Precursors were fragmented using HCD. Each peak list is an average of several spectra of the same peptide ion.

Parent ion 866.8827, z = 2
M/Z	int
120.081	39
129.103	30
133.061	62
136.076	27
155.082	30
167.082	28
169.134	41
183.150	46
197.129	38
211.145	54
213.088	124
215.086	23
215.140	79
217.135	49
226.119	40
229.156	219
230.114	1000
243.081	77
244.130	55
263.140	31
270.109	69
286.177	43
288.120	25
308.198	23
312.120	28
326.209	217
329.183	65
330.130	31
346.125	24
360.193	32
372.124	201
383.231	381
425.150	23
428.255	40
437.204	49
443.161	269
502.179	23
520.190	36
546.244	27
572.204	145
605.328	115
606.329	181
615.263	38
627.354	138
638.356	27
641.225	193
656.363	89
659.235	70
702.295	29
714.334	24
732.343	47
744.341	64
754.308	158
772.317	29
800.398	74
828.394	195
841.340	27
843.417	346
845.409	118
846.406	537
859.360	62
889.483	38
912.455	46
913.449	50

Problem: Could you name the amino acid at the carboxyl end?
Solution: Residue: asparagine (N).

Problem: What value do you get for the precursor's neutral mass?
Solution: With 1.00728 as the proton mass, (m/z − 1.00728) × 2 = 1731.751 Da.

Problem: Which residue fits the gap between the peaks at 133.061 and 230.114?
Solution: The gap amounts to 97.053; the matching residue is proline (P) at residue mass 97.053.

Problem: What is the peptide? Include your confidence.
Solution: Q[Gln->pyro-Glu]MEAESISSSEEIVPN 0.99

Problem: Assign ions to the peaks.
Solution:
  133.061 y_1+
  213.088 y_2-NH3+
  215.086 a_2+
  230.114 y_2+
  243.081 b_2+
  270.109 internal-AES-H2O
  288.120 internal-AES
  312.120 internal-EAE-H2O
  329.183 y_3+
  330.130 internal-EAE
  346.125 internal-SEE
  372.124 b_3+
  425.150 b_4-H2O+
  443.161 b_4+
  572.204 b_5+
  641.225 b_6-H2O+
  659.235 b_6+
  754.308 b_7-H2O+
  772.317 b_7+
  841.340 b_8-H2O+
  859.360 b_8+

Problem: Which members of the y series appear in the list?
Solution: y1, y2 and y3.